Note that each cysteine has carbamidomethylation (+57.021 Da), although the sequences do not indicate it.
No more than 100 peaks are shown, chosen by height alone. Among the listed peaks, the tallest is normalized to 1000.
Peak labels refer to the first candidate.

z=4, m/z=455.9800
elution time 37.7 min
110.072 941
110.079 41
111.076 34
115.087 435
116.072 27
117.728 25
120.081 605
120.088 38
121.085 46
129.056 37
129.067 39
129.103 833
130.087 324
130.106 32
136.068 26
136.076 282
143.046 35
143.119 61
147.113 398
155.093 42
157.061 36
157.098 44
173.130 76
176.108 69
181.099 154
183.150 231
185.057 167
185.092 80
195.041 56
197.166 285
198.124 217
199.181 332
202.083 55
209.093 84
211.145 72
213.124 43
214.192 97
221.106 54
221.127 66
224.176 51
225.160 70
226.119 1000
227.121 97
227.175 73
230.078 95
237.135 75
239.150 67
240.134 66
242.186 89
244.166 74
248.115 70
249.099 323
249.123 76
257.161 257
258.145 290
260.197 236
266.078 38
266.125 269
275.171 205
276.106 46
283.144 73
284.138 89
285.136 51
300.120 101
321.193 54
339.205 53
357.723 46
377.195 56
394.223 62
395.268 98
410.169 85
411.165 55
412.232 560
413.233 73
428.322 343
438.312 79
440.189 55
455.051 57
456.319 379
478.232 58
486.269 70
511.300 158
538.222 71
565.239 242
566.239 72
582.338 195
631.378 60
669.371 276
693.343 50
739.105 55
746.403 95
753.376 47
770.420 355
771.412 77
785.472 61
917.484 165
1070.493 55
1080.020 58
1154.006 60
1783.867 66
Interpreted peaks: [(110.072, "immonium H"), (129.103, "y1-H2O"), (120.081, "immonium F"), (412.232, "y3"), (147.113, "y1"), (770.420, "y7"), (130.087, "y1-NH3"), (258.145, "y2-NH3"), (669.371, "y6"), (257.161, "y2-H2O"), (183.150, "a2"), (275.171, "y2"), (582.338, "y5"), (917.484, "y8"), (511.300, "y4"), (300.120, "internal PSD"), (413.233, "y3 M+1"), (211.145, "b2"), (394.223, "y3-H2O"), (377.195, "y7-NH3(2+)"), (321.193, "b3-H2O"), (339.205, "b3"), (121.085, "immonium F M+1"), (111.076, "immonium H M+1"), (130.106, "y1-H2O M+1")]
Best candidate: LPQPSDQ(deam)HFTSAVHQK (confidence 0.95)
Elemental formula: C80H121N23O26
Calculated mass: 1819.8853 Da
Mass error: +3.1 ppm
Matched intensity: 43%
Bonds covered: 10 of 15
Protein's organism: Homo sapiens
Neutral mass: 1819.891 Da

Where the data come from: The sample was prepared from Homo sapiens. For digestion, trypsin was used. The technique used to fragment the peptides was HCD.